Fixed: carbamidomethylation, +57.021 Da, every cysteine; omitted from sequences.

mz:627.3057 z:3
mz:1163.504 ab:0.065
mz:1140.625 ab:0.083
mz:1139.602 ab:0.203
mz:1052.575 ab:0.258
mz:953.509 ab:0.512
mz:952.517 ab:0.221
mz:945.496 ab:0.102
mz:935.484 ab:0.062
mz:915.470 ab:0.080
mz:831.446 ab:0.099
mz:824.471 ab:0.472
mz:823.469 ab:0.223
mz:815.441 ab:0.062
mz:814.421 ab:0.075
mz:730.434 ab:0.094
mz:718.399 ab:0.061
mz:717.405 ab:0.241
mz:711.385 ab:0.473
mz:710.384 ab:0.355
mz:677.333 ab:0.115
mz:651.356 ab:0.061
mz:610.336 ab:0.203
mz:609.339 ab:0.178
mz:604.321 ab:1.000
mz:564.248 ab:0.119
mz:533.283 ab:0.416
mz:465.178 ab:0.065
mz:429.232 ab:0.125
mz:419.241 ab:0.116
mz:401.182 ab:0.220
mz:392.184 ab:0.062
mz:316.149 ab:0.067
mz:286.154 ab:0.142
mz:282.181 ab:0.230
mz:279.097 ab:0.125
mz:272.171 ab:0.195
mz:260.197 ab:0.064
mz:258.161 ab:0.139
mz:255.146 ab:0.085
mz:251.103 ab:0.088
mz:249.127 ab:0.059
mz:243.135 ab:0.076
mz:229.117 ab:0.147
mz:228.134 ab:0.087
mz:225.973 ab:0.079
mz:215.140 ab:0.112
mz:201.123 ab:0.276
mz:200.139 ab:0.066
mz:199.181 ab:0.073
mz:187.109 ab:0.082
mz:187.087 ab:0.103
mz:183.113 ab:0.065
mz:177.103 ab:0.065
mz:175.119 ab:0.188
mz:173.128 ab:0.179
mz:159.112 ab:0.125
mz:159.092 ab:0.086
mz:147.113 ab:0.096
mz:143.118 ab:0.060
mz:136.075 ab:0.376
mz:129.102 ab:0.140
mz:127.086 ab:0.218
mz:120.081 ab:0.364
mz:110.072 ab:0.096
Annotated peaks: 175.12 -> y1 | 272.17 -> y2 | 419.24 -> y3 | 533.28 -> y4 | 604.32 -> y5 | 717.41 -> y6 | 831.45 -> y7 | 945.50 -> y8 | 286.15 -> b2 | 401.18 -> b3 | 564.25 -> b4 | 677.33 -> b5 | 1163.50 -> b9 | 255.15 -> y2-NH3 | 814.42 -> y7-NH3 | 258.16 -> a2 | 392.18 -> int. DYI | 465.18 -> int. WDY | 120.08 -> Imm-F | 136.08 -> Imm-Y | 159.09 -> Imm-W
Possible identities:
#1 VWDYIEENNLANFPR	99%
Modifications: none; Molecular formula: C86H122N22O26; Precursor mass error: +2.8 ppm; Matched intensity: 40%; Cleavages seen: 12 of 14; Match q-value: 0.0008; Species: Scophthalmus maximus; Order taken from the database: V1-W2

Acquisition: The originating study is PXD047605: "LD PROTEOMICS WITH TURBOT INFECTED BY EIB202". The sample under study is from Scophthalmus maximus. Recorded for this sample: material: liver lipid droplets; time: 48 hours post-injection; treatment: PBS injection (control). The peptides result from digestion with trypsin. Fragmentation: HCD; instrument: Q Exactive HF.